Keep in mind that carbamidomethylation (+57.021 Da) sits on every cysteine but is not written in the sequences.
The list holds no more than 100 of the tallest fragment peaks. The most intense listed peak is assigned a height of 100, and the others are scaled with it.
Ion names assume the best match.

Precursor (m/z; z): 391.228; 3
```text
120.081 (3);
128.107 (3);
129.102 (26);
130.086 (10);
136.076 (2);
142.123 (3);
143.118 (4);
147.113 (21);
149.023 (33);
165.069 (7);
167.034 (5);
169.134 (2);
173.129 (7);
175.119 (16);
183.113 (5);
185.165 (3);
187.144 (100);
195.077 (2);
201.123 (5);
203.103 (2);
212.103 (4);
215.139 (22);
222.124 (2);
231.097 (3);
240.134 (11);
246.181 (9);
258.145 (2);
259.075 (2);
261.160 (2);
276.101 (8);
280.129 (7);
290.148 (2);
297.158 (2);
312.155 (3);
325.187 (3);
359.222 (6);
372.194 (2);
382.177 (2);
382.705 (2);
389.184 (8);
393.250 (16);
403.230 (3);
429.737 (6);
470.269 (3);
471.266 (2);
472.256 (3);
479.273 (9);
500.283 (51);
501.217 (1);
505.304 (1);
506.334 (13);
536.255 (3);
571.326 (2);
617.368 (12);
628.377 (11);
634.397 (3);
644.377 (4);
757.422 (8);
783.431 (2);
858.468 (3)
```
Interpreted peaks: 173.129 is int VT-CO, 175.119 is y1, 183.113 is int VT-H2O, 187.144 is a2, 201.123 is int VT, 203.103 is int TE-CO, 215.139 is b2, 231.097 is int TE, 240.134 is int EK-H2O, 258.145 is int EK, 290.148 is y2, 403.230 is y3, 429.737 is y7 2+, 470.269 is y8-H2O 2+, 479.273 is y8 2+, 500.283 is y4, 628.377 is y5, 757.422 is y6, 858.468 is y7
Interpretation: TLVTEKPLDR
P(correct): 0.99
Other possibilities: none in contention
Molecular formula: C51H90N14O17
Share of listed intensity explained: 52%
Protein: Protocadherin beta-7 (PCDHB7, Q9Y5E2)
Species: Homo sapiens
Measured neutral mass: 1170.662 Da

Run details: In terms of species, the sample is from Homo sapiens. Fragmented by HCD.